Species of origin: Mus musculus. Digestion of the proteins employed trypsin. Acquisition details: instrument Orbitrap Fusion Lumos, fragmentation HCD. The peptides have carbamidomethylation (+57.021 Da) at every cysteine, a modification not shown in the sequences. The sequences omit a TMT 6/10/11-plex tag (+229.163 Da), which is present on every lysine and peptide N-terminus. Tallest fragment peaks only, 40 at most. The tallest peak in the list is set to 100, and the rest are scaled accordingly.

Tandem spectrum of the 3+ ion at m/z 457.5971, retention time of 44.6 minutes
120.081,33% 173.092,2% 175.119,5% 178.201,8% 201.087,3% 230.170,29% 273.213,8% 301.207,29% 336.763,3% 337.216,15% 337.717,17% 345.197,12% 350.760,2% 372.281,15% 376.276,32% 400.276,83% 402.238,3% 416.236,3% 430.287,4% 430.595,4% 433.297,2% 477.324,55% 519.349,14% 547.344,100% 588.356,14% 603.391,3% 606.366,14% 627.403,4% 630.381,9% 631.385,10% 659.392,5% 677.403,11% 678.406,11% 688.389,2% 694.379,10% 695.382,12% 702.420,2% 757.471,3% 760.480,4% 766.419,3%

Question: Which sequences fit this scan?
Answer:
1. AVFM[+15.9949]AETK: 99%

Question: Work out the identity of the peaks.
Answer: [(547.34, "b3"), (400.28, "b2"), (477.32, "y2"), (120.08, "immonium F"), (376.28, "y1"), (301.21, "b1"), (230.17, "cleaved tag"), (372.28, "a2"), (588.36, "y3-H2O"), (519.35, "a3"), (606.37, "y3"), (677.40, "y4"), (694.38, "b4"), (630.38, "b4-CH4SO"), (273.21, "a1"), (659.39, "y4-H2O"), (201.09, "internal AE"), (173.09, "internal AE-CO")]

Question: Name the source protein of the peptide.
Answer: Argininosuccinate lyase (Asl, Q91YI0), residues 394 to 401.

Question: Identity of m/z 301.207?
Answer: Assignment for m/z 301.207: b1, i.e. the first residue (A), charge 1+.

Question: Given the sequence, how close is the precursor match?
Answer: Since the calculated m/z is 457.5966, the error works out to +1.0 ppm.